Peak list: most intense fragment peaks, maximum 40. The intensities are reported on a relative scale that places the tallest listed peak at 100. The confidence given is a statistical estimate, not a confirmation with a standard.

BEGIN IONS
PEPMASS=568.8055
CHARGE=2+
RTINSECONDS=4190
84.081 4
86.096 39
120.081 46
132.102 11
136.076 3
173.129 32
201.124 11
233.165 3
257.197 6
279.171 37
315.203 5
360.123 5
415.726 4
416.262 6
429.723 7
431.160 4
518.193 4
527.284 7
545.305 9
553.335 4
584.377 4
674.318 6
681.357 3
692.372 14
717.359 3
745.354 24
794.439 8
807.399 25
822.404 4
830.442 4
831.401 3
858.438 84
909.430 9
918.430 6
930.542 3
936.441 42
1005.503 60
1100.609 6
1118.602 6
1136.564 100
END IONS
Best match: KVSPDM[+15.9949]AIFI (prob. 0.99)
Mods: oxidation on M6; Error: +1.5 ppm; Intensity explained: 56%; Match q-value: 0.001; Protein match: Cytoplasmic dynein 1 heavy chain 1 (DYNC1H1, Q14204); Position in protein: 2007-2016; Species: Homo sapiens; Observed mass: 1135.596 Da; Order not shown by the fragments: K1-V2, P4-D5
Explained peaks: {"132.102": "y1+", "279.171": "y2+", "822.404": "y7+", "909.430": "y8+", "315.203": "b3+", "527.284": "b5+", "674.318": "b6+", "745.354": "b7+", "858.438": "b8+", "429.723": "b8++", "1005.503": "b9+", "681.357": "b7-CH4SO+", "794.439": "b8-CH4SO+", "717.359": "a7+", "830.442": "a8+", "360.123": "int(PDM[+15.9949])", "431.160": "int(PDM[+15.9949]A)", "84.081": "immonium K-NH3", "86.096": "immonium L/I", "120.081": "immonium F"}
Looks chimeric with: SLEDFEQRL [z=2] - b2+ 201.124, y3+ 416.262, y4+ 545.305, y5+ 692.372, y6+ 807.399, y7+ 936.441

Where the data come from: The sample is from Homo sapiens. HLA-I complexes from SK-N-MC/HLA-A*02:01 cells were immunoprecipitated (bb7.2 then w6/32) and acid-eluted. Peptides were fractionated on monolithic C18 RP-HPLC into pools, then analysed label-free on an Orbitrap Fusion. Recorded for this sample: run type: fraction series; strain: SK-N-MC expressing HLA-A*02:01; material: cells; health: Ewing sarcoma; treatment: untreated; extract: HLA class I peptides (bb7.2 immunoprecipitation); fraction: 3. The spectra come from peptides that were not subjected to protease digestion. Note that the instrument was Orbitrap Fusion.